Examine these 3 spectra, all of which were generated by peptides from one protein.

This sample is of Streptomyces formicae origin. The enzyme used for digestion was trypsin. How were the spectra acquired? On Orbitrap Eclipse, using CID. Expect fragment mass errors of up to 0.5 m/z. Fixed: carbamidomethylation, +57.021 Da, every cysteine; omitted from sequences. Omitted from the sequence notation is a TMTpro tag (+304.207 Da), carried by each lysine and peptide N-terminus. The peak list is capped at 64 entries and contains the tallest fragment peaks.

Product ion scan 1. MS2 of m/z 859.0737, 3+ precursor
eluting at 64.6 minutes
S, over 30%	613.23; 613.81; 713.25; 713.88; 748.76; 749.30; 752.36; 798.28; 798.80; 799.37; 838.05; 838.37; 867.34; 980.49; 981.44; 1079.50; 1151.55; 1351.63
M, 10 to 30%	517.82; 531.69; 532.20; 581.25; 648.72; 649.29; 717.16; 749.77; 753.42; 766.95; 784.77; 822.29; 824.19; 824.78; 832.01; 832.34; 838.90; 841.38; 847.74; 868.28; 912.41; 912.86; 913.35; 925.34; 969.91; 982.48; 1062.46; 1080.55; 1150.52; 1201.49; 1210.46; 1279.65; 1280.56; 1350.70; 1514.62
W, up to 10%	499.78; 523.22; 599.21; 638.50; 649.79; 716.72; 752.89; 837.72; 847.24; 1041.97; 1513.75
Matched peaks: 749.30 [b10 2+], 798.80 [b11 2+], 980.49 [y9], 981.44 [y9 M+1], 713.25 [b9 2+], 1079.50 [y10], 752.36 [y7], 867.34 [y8], 613.23 [b7 2+], 1150.52 [y11 or b18 2+], 1080.55 [y10 M+1], 824.19 [b4], 912.86 [b13 2+], 648.72 [b8 2+], 868.28 [y8 M+1], 1350.70 [y13], 925.34 [b5], 969.91 [b14 2+], 1201.49 [b19 2+], 1279.65 [y12], 581.25 [y5 or b2], 1062.46 [b6 or y19 2+], 1513.75 [y14]
Peptide call: M[+15.9949]ENETHYAEAVIDNGTFGTR (0.99)

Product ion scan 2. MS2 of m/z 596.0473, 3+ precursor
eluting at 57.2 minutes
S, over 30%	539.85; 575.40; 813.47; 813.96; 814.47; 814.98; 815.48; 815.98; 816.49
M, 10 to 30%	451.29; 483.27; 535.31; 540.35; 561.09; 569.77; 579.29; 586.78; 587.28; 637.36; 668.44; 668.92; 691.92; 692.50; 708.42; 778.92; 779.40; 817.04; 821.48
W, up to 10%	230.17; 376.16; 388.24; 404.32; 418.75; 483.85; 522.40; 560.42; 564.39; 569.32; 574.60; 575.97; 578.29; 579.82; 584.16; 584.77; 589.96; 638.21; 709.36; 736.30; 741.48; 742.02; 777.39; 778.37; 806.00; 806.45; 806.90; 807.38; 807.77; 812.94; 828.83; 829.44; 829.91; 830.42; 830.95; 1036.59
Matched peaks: 539.85 [b4 2+], 575.40 [b5 2+], 708.42 [y4], 483.27 [b3 2+], 451.29 [y1], 637.36 [y3], 691.92 [y7 2+], 668.44 [b7 2+], 821.48 [y5], 404.32 [b1], 418.75 [b2 2+], 709.36 [y4 M+1], 638.21 [y3 M+1]
Peptide call: VKEIAGEK (0.99)

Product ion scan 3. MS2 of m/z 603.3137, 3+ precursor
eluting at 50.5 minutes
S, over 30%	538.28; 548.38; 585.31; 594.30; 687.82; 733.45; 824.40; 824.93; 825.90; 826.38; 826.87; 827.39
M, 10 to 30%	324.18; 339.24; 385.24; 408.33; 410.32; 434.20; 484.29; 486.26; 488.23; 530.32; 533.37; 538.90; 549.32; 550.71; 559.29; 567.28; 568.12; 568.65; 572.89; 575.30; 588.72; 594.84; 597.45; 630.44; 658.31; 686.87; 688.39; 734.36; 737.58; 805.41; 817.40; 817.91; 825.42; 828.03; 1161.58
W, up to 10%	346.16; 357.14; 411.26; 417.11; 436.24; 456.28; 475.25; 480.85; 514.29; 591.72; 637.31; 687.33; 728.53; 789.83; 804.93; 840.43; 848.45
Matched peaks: 538.28 [b7 2+], 733.45 [y6], 687.82 [y12 2+], 630.44 [b9 2+ or b3-NH3], 434.20 [b1], 597.45 [prec-H2O 3+], 737.58 [b11 2+], 817.40 [b12 2+], 324.18 [b3 2+], 1161.58 [y10], 686.87 [b10 2+], 734.36 [y6 M+1], 848.45 [y7], 436.24 [y3], 728.53 [b11-H2O 2+]
Peptide call: EGRPSEDAILTCR (0.99)

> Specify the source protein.
Polyribonucleotide nucleotidyltransferase (pnp, A0A291QHG1).

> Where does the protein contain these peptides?
MENETHYAEAVIDNGTFGTR (1-20), EGRPSEDAILTCR (88-100), VKEIAGEK (298-305).

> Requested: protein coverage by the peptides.
Sequence coverage is 6% (41 of 738 residues).